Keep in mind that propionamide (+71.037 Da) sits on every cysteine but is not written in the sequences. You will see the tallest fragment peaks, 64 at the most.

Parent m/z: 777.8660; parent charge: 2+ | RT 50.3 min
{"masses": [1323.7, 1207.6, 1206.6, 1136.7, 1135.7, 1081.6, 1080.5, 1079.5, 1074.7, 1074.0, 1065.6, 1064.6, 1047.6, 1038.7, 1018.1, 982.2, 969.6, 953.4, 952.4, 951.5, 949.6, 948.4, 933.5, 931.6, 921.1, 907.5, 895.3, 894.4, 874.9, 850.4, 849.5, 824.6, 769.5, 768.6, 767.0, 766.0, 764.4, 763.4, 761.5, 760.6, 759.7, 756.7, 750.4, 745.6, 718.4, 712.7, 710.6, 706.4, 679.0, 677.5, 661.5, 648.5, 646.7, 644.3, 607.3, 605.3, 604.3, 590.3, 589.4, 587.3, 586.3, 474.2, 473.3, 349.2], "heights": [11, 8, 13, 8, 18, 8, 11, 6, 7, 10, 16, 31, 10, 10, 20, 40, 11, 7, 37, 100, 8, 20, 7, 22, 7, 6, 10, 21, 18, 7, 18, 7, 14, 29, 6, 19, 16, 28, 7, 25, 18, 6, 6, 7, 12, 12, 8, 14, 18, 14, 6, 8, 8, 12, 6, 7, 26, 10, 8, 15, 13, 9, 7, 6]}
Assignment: NSFAALGMDTDTVGR (almost certain)
Mods: none
Molecular formula: C64H103N19O24S
Bond coverage: 9 of 14
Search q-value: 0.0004
Precursor neutral mass: 1553.717 Da
Fragment assignments: b3 (349.2), b5-H2O (473.3), b5-NH3 (474.2), b6-H2O (586.3), b6-NH3 (587.3), b6 (604.3), b6 isotope (605.3), b7-NH3 (644.3), y6 (648.5), b7 (661.5), y13++ (677.5), y7 (763.4), y7 isotope (764.4), y8 (894.4), y8 isotope (895.3), b9 (907.5), y9-H2O (933.5), y9 (951.5), y9 isotope (952.4), y10 (1064.6), y10 isotope (1065.6), y11 (1135.7), y11 isotope (1136.7), y12 (1206.6), b13 (1323.7)

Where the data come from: Metaproteomics of a methanogenic limonene-degrading enrichment culture containing Methanosaeta and the Omnitrophica (OP3) epibiont Candidatus Velamenicoccus archaeovorus, to study its predatory metabolism. Two replicate cultures were split by differential centrifugation into three cell fractions (10kS cells, 100S aggregates, 100S cells), each separated by SDS-PAGE into 10 gel slices. Sample details: run type: fraction series; organism: Methanosaeta and Candidatus Velamenicoccus archaeovorus (enrichment culture); material: cells; medium: methanogenic medium with limonene as carbon source; fraction: gel slice 10. Proteins were cut into peptides with trypsin. Which instrument and fragmentation? LTQ Orbitrap Velos and CID. MS2 resolution: low (0.5 m/z tolerance).